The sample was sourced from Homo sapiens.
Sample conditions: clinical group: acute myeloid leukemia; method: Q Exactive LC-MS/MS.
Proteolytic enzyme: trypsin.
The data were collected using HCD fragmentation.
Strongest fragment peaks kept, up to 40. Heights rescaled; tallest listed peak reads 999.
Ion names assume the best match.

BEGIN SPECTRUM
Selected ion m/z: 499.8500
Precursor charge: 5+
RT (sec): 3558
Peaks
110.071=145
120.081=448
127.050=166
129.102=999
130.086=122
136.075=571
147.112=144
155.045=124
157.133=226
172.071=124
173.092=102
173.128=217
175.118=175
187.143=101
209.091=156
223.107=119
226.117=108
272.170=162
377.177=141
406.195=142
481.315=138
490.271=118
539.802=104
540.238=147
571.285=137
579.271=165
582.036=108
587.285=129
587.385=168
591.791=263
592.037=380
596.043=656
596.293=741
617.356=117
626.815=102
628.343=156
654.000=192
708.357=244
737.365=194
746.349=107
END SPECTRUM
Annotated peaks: 110.071 imm. H, 120.081 imm. F, 129.102 y1-18, 130.086 y1-17, 136.075 imm. Y, 147.112 y1, 571.285 y4, 654.000 y15^3+, 737.365 y17^3+
Suggested sequence: IGN[+0.9840]SYFKEEKYKDAIHFYNK
Estimated probability: 80%
Competing matches: IGNSYFKEEKYKDAIHFYNK selected as M+1, probability 5%; none of these, probability 15%
A deamidated peptide is hard to tell from a heavier isotope of the unmodified one.
Species: Homo sapiens